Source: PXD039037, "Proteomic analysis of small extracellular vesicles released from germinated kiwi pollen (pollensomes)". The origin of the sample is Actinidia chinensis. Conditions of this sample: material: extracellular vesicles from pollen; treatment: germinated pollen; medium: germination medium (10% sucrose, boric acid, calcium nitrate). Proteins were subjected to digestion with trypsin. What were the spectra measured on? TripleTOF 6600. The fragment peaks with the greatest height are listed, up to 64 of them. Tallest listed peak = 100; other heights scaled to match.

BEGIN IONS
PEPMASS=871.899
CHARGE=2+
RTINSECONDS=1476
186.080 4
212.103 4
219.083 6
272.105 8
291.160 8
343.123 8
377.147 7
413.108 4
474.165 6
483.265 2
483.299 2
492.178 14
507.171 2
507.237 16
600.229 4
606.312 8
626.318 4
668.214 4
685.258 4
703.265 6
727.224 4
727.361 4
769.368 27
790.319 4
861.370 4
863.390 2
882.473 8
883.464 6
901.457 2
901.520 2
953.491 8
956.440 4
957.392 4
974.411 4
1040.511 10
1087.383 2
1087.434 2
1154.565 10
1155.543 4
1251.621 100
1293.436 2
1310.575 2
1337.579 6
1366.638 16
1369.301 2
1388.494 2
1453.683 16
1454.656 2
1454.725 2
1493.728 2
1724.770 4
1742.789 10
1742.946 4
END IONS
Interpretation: MSASDPNSAIYVTDSGK
How sure: 99%
Other possibilities: none
Modifications: none; Chemical formula: C72H115N19O29S; Matched intensity: 77%; Bonds covered: 12 of 16; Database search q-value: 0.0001; Taxon: Actinidia chinensis; Order taken from the database: M1-S2, D14-K17
Ion assignments:
212.103  PN internal
219.083  b2
272.105  b3-H2O
377.147  b4
474.165  b5-H2O
492.178  b5
507.237  y5
606.312  y6
626.318  y12++
685.258  b7-H2O
703.265  b7
769.368  y7
790.319  b8
863.390  precursor-NH3++
882.473  y8
953.491  y9
957.392  b10-NH3
974.411  b10
1040.511  y10
1154.565  y11
1251.621  y12
1337.579  b13
1366.638  y13
1453.683  y14
1742.789  precursor